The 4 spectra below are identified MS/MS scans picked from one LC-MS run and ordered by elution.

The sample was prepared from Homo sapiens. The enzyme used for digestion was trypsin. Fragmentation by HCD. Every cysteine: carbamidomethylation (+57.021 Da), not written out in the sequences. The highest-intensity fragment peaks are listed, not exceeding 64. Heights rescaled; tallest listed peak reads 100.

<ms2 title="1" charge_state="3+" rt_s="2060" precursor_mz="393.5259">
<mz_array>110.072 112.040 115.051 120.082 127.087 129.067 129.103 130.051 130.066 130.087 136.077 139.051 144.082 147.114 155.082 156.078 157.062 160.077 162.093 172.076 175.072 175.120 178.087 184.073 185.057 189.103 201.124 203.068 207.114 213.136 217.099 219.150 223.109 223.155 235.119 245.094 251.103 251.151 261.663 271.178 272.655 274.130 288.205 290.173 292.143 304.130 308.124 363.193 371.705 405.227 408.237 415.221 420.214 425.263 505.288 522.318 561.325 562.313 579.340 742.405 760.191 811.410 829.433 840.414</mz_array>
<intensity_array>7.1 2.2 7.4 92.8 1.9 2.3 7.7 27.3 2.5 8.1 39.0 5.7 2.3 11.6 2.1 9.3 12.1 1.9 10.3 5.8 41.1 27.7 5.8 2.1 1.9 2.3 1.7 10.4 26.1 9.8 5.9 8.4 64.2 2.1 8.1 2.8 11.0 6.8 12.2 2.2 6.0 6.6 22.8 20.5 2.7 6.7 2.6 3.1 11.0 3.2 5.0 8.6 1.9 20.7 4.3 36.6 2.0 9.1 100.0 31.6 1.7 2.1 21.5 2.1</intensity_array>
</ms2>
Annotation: 175.120 (y1 +R) | 288.205 (y2 +L) | 425.263 (y3 +H) | 213.136 (y3²⁺) | 522.318 (y4 +P) | 261.663 (y4²⁺) | 579.340 (y5 +G) | 290.173 (y5²⁺) | 742.405 (y6 +Y) | 371.705 (y6²⁺) | 829.433 (y7 +S) | 415.221 (y7²⁺) | 203.068 (b2 +DS) | 271.178 (y2-NH3) | 408.237 (y3-NH3) | 505.288 (y4-NH3) | 562.313 (y5-NH3) | 363.193 (y6-NH3²⁺) | 185.057 (b2-H2O) | 175.072 (a2) | 127.087 (GP-CO internal) | 155.082 (GP internal) | 223.109 (SY-CO internal) | 223.155 (HL-CO internal) | 235.119 (PH internal) | 251.103 (SY internal) | 251.151 (HL internal) | 292.143 (GPH internal) | 308.124 (SYG internal) | 405.227 (GPHL internal) | 110.072 (Imm-H) | 120.082 (Imm-F) | 136.077 (Imm-Y)
First choice: DSFSYGPHLR, 99%
Order not shown by the fragments: D1-S2

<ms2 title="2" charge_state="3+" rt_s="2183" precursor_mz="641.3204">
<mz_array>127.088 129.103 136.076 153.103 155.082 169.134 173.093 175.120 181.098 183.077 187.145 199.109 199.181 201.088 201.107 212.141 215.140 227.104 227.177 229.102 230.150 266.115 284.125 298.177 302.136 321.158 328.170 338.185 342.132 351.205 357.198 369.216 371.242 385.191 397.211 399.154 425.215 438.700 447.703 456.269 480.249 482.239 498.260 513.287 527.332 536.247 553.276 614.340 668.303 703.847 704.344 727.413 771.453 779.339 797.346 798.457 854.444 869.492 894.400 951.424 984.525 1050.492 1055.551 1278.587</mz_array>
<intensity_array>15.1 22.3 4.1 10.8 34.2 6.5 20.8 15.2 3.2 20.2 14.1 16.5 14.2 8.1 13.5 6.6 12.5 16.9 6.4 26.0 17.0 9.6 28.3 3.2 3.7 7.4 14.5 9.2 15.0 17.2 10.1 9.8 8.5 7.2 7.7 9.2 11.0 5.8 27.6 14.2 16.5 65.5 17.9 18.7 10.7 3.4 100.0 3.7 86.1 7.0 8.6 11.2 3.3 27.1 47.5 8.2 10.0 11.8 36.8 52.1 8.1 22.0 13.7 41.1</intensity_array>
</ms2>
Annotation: 175.120 (y1 +R) | 338.185 (y2 +Y) | 425.215 (y3 +S) | 482.239 (y4 +G) | 553.276 (y5 +A) | 668.303 (y6 +D) | 797.346 (y7 +E) | 894.400 (y8 +P) | 447.703 (y8²⁺) | 951.424 (y9 +G) | 1050.492 (y10 +V) | 1278.587 (y12 +PM) | 703.847 (y13²⁺ +K) | 201.088 (b2 +EA) | 302.136 (b3 +T) | 321.158 (y2-NH3) | 536.247 (y5-NH3) | 779.339 (y7-H2O) | 438.700 (y8-H2O²⁺) | 183.077 (b2-H2O) | 284.125 (b3-H2O) | 397.211 (b4-H2O) | 498.260 (b5-H2O) | 854.444 (b8-H2O) | 173.093 (a2) | 127.088 (GP-CO internal) | 155.082 (GP internal) | 187.145 (TL-CO internal) | 199.109 (PE-CO internal) | 201.107 (PM-CO internal) | 212.141 (TK-H2O internal) | 215.140 (TL internal) | 227.104 (PE internal) | 229.102 (PM internal) | 230.150 (TK internal) | 328.170 (PMV internal) | 342.132 (PED internal) | 357.198 (KPM internal) | 385.191 (PMVG internal) | 399.154 (GPED internal) | 456.269 (KPMV internal) | 136.076 (Imm-Y) | 704.344 (y13²⁺+i)
First choice: EATLTKPMVGPEDAGSYR, 99%
Order not shown by the fragments: E1-A2, L4-T5, P7-M8

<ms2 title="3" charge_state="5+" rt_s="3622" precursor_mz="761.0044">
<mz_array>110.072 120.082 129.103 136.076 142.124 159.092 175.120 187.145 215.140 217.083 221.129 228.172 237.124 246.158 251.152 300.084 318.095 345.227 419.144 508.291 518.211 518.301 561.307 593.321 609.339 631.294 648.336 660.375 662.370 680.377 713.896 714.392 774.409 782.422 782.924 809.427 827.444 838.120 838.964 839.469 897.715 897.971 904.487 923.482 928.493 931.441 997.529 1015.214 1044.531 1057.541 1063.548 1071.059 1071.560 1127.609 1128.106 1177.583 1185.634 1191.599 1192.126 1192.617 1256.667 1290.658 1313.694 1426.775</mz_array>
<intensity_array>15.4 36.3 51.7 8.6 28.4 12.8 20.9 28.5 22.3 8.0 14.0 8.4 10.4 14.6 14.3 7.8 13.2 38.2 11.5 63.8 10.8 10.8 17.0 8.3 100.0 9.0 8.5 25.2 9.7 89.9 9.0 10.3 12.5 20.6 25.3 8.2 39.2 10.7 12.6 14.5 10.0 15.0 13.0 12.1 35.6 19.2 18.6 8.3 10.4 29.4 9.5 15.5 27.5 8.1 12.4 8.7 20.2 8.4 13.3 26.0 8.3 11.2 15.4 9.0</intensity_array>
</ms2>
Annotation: 175.120 (y1 +R) | 246.158 (y2 +A) | 345.227 (y3 +V) | 508.291 (y4 +Y) | 609.339 (y5 +T) | 680.377 (y6 +A) | 827.444 (y7 +F) | 928.493 (y8 +T) | 1057.541 (y9 +E) | 1185.634 (y10 +K) | 593.321 (y10²⁺) | 1313.694 (y11 +Q) | 1426.775 (y12 +L) | 713.896 (y12²⁺) | 782.422 (y13²⁺ +H) | 838.964 (y14²⁺ +L) | 1071.059 (y17²⁺ +FWM) | 1127.609 (y18²⁺ +L) | 1192.126 (y19²⁺ +E) | 215.140 (b2 +IT) | 631.294 (b6) | 931.441 (b9 +KGD) | 1044.531 (b10 +L) | 1191.599 (b11 +F) | 1290.658 (b12 +V) | 774.409 (b14²⁺ +KE) | 904.487 (b16²⁺ +LF) | 997.529 (b17²⁺ +W) | 662.370 (y6-H2O) | 809.427 (y7-H2O) | 187.145 (a2) | 217.083 (TD internal) | 228.172 (VK internal) | 251.152 (LH internal) | 300.084 (DSD-H2O internal) | 318.095 (DSD internal) | 419.144 (TDSD internal) | 518.301 (KELF internal) | 110.072 (Imm-H) | 120.082 (Imm-F) | 136.076 (Imm-Y) | 159.092 (Imm-W) | 714.392 (y12²⁺+i) | 782.924 (y13²⁺+i) | 839.469 (y14²⁺+i) | 1071.560 (y17²⁺+i) | 1128.106 (y18²⁺+i)
First choice: ITDSDVKGDLFVKELFWMLHLQKETFATYVAR, 99%
Order not shown by the fragments: I1-T2, D3-V6, K7-D9

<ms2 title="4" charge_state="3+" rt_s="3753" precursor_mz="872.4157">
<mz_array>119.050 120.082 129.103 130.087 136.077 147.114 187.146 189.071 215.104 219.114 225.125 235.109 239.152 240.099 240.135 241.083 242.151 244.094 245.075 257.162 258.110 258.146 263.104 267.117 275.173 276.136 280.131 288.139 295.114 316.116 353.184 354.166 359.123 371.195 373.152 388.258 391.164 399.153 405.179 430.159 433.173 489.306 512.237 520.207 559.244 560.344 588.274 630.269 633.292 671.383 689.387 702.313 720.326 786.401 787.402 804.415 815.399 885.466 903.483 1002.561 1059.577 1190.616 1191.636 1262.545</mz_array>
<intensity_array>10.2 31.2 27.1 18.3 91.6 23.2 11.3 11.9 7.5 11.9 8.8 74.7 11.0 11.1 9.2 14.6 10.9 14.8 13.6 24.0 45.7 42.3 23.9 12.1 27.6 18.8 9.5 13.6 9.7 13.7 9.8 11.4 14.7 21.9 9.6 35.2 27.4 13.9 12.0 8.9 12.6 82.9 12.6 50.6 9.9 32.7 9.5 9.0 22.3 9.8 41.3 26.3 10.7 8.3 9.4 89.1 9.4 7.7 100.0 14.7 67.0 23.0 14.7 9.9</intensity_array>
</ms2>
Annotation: 147.114 (y1 +K) | 275.173 (y2 +Q) | 388.258 (y3 +L) | 489.306 (y4 +T) | 560.344 (y5 +A) | 689.387 (y6 +E) | 804.415 (y7 +D) | 903.483 (y8 +V) | 1002.561 (y9 +V) | 1059.577 (y10 +G) | 1190.616 (y11 +M) | 263.104 (b2 +DF) | 391.164 (b3 +Q) | 520.207 (b4 +E) | 633.292 (b5 +L) | 720.326 (b6 +S) | 129.103 (y1-H2O) | 130.087 (y1-NH3) | 257.162 (y2-H2O) | 258.146 (y2-NH3) | 671.383 (y6-H2O) | 786.401 (y7-H2O) | 885.466 (y8-H2O) | 373.152 (b3-H2O) | 702.313 (b6-H2O) | 815.399 (b7-H2O) | 235.109 (a2) | 189.071 (MG internal) | 215.104 (VD internal) | 240.099 (QE-H2O internal) | 242.151 (LQ internal) | 244.094 (NE internal) | 258.110 (QE internal) | 267.117 (YM-CO internal) | 276.136 (FQ internal) | 288.139 (MGV internal) | 295.114 (YM internal) | 316.116 (EDA internal) | 353.184 (QEL-H2O internal) | 359.123 (NED internal) | 371.195 (QEL internal) | 405.179 (FQE internal) | 430.159 (NEDA internal) | 120.082 (Imm-F) | 136.077 (Imm-Y)
First choice: DFQELSLNEDAYMGVVDEATLQK, 99%
Order not shown by the fragments: D1-F2, L7-Y12